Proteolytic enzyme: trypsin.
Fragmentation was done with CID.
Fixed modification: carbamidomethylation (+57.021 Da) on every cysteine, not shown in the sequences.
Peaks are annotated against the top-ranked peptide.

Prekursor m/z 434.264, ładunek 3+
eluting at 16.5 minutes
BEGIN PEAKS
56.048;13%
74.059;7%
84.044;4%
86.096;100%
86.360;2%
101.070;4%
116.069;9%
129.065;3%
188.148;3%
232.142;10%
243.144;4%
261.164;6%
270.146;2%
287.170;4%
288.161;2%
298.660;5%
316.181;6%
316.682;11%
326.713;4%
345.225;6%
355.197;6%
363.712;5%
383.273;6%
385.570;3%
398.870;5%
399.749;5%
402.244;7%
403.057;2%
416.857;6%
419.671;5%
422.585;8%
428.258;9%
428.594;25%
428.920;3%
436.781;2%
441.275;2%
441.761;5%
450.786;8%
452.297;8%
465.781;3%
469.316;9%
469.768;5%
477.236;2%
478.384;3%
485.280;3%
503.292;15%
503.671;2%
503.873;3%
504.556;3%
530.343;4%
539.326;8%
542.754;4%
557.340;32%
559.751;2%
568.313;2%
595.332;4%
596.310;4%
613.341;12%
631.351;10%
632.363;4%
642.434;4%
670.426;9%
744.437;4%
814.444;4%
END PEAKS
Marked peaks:
232.142: y2
345.225: y3
402.244: y4
503.292: y5
631.351: y6
316.181: y6 2+
744.437: y7
383.273: b3
557.340: b5
670.426: b6
399.749: b7 2+
485.280: y5-H2O
243.144: y5-H2O 2+
613.341: y6-H2O
363.712: y7-H2O 2+
814.444: y8-NH3
452.297: b4-H2O
539.326: b5-H2O
326.713: b6-H2O 2+
441.761: b8-NH3 2+
469.768: b9-H2O 2+
642.434: a6
428.258: prec-H2O 3+
428.594: prec-NH3 3+
74.059: Imm-T
84.044: Imm-Q-NH3
86.096: Imm-L/I
101.070: Imm-Q
Assignment: RLISSLQTGIGR
Estimated probability: 99%
Elemental formula: C55H101N19O17
Bond coverage: 7 of 11